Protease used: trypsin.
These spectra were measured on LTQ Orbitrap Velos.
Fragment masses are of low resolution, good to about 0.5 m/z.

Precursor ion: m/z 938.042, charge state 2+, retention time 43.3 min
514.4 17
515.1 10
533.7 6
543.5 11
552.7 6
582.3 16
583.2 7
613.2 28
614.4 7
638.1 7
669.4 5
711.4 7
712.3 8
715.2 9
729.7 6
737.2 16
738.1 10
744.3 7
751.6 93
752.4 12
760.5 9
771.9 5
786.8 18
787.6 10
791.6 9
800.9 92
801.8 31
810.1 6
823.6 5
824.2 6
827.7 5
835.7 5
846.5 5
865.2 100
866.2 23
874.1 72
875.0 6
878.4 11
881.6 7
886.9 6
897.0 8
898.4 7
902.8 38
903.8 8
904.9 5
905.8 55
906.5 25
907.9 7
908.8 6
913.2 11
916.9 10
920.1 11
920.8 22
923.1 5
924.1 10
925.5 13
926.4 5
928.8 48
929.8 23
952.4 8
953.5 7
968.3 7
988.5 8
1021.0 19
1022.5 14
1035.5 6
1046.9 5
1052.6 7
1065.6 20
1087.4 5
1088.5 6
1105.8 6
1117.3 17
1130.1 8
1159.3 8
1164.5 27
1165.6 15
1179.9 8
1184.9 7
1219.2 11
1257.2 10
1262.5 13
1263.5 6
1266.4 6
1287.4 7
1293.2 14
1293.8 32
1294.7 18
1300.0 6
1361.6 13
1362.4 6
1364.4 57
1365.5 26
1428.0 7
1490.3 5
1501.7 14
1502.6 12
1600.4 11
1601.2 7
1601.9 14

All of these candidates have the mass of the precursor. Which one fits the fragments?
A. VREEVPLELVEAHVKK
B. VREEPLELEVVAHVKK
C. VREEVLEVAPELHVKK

VREEVPLELVEAHVKK (A). Ion types: b and y; matched: 20 for A, 12 for B and 12 for C.

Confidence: 99%
Explained peaks:
- 514.4: b4
- 582.3: y5
- 583.2: y5 13C
- 613.2: b5
- 711.4: y6
- 751.6: b13++
- 800.9: b14++
- 823.6: b7
- 865.2: b15++
- 906.5: y8-NH3
- 928.8: p-H2O++
- 952.4: b8
- 1035.5: y9-NH3
- 1052.6: y9
- 1065.6: b9
- 1164.5: b10
- 1262.5: y11
- 1263.5: y11 13C
- 1293.8: b11
- 1294.7: b11 13C
- 1361.6: y12
- 1364.4: b12
- 1365.5: b12 13C
- 1501.7: b13
- 1502.6: b13 13C
- 1601.9: y14-H2O